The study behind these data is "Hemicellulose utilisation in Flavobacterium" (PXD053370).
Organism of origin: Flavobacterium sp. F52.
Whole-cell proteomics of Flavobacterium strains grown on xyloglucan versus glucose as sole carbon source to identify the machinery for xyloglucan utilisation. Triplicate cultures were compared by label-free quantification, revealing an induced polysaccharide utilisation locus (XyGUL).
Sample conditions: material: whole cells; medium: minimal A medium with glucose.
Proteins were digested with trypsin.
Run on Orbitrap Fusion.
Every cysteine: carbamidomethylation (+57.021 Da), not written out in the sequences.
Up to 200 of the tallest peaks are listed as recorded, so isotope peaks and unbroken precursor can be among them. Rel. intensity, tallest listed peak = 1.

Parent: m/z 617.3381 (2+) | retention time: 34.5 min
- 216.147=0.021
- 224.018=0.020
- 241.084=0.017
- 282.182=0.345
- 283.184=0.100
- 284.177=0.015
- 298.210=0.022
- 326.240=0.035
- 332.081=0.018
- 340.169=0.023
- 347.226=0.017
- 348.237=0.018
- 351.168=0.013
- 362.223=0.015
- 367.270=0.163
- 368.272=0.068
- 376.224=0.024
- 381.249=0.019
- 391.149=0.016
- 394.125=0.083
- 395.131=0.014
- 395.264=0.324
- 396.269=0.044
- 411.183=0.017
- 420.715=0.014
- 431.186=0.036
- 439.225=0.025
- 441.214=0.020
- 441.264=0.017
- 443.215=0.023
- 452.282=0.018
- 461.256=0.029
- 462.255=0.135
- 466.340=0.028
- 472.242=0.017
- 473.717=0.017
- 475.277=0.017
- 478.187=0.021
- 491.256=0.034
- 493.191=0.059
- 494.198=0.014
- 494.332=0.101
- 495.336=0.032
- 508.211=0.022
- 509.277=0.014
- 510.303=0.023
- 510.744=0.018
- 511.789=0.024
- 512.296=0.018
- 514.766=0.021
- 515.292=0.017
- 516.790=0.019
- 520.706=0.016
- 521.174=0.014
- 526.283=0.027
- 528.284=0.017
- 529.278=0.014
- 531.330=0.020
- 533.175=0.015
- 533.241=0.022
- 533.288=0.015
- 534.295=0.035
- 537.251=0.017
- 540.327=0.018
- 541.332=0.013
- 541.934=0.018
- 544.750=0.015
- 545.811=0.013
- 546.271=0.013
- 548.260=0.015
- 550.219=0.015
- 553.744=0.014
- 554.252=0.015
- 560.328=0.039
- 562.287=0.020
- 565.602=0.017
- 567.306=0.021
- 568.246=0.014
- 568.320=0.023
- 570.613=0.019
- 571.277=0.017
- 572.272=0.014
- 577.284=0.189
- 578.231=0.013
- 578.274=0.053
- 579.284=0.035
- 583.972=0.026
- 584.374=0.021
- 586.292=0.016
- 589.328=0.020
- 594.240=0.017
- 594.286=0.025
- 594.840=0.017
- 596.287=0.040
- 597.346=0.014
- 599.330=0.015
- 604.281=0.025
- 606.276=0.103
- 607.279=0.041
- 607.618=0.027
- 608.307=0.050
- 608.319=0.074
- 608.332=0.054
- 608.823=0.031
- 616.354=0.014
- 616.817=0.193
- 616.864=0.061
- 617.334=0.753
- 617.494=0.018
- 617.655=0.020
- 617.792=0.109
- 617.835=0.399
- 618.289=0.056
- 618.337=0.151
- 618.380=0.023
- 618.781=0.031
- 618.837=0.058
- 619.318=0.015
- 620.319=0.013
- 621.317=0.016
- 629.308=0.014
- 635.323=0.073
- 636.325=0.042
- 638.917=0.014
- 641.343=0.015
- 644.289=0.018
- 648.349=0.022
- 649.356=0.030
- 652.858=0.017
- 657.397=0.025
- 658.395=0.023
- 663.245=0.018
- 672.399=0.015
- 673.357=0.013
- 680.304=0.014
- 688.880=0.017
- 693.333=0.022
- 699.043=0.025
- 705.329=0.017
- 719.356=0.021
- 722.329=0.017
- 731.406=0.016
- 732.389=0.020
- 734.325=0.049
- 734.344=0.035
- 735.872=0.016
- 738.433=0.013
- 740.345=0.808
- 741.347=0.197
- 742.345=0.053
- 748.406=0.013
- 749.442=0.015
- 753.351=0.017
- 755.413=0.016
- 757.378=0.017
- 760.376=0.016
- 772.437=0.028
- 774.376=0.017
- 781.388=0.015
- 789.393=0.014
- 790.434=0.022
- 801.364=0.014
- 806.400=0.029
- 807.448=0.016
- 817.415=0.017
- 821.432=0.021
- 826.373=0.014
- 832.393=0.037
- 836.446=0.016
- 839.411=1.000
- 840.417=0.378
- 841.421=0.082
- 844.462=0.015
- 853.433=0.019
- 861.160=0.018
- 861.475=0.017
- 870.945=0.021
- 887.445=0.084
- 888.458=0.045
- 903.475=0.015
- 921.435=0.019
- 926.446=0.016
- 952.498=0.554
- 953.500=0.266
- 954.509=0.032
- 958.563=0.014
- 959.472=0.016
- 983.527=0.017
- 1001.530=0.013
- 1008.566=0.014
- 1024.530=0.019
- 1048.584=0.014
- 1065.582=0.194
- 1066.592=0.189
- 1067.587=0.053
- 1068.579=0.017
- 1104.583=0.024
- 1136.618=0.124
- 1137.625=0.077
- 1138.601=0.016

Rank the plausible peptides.
PALIVYDDLSK 0.99

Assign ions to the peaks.
b3 282.182, b3 isotope 283.184, internal ALI 298.210, internal LIV 326.240, y3 347.226, a4 367.270, a4 isotope 368.272, internal IVY 376.224, internal YDD 394.125, internal YDD isotope 395.131, b4 395.264, b4 isotope 396.269, y4 462.255, a5 466.340, internal VYDD 493.191, internal VYDD isotope 494.198, b5 494.332, b5 isotope 495.336, y9^2 533.288, y5 577.284, precursor-18^2 608.332, b6 657.397, y6-18 722.329, y6 740.345, y6 isotope 741.347, y6 2nd isotope 742.345, y7 839.411, y7 isotope 840.417, y7 2nd isotope 841.421, b8 887.445, y8 952.498, y8 isotope 953.500, y8 2nd isotope 954.509, y9 1065.582, y9 isotope 1066.592, y9 2nd isotope 1067.587, y10 1136.618, y10 isotope 1137.625